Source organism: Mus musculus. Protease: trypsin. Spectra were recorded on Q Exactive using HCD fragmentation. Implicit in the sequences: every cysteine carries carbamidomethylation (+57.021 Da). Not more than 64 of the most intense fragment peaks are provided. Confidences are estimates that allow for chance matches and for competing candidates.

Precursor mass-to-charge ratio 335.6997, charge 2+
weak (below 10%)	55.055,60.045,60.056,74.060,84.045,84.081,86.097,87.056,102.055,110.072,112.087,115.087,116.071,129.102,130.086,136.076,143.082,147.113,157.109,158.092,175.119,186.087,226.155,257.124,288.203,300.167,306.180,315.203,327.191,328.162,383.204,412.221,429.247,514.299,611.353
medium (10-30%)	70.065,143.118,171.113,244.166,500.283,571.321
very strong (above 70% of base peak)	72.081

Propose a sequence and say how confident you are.
VAANAPK (99%)

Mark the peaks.
Imm-P	70.065
Imm-V	72.081
Imm-K-NH3	84.081
Imm-N	87.056
int AA-CO	115.087
y1-H2O	129.102
y1-NH3	130.086
int AA	143.082
a2	143.118
y1	147.113
int AN-CO	158.092
b2	171.113
int AN	186.087
y2-H2O	226.155
y2	244.166
int AAN	257.124
y3	315.203
int AANA	328.162
y4-NH3	412.221
y4	429.247
y5	500.283
y6	571.321

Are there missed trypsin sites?
There are none.

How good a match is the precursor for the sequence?
Theoretical m/z = 335.6978, thus error = +5.8 ppm.

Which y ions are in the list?
y1, y2, y3, y4, y5 and y6.